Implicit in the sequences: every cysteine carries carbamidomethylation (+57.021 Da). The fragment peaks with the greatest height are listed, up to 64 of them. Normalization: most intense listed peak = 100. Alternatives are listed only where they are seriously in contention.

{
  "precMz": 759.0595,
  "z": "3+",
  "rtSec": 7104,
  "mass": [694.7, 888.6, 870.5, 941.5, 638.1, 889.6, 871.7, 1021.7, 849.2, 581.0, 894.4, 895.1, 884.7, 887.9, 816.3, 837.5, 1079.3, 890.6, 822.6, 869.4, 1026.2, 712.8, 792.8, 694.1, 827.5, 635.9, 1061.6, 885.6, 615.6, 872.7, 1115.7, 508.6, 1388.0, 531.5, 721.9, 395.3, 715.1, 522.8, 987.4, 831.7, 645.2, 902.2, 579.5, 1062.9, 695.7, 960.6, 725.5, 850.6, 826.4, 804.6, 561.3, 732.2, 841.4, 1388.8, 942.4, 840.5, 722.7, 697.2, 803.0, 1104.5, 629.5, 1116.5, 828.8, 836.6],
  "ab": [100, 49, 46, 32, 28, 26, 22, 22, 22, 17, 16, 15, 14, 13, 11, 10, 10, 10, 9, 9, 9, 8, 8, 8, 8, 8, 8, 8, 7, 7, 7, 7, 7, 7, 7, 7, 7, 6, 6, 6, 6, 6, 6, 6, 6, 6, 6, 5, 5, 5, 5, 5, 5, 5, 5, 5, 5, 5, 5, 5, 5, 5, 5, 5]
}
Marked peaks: 395.3 = y3, 888.6 = y8, 1115.7 = y10, 827.5 = b8, 1061.6 = b10, 531.5 = b10++, 581.0 = b11++, 638.1 = b12++, 694.7 = b13++, 849.2 = b16++, 884.7 = b17++, 941.5 = b18++, 561.3 = y5-H2O, 870.5 = y8-H2O, 871.7 = y8-H2O isotope, 889.6 = y8 isotope, 1116.5 = y10 isotope
Likeliest peptide: DAQAIKEASFVNIPVIALCDT
Certainty: fairly high
Modifications: only the fixed ones | Calculated monoisotopic mass: 2274.1566 Da | Intensity explained: 53% | Bond coverage: 8 of 20 | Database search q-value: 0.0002 | Measured neutral mass: 2274.157 Da | Order taken from the database: D1-A8, S9-F10, P14-I16, C19-T21

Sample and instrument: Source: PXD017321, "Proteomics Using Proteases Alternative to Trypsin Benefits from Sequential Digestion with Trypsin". Sampled organism(s): Schizosaccharomyces pombe OY26. Note that the data were acquired on LTQ Orbitrap Elite with CID fragmentation. Fragments were measured at unit resolution, so match them within 0.5 m/z.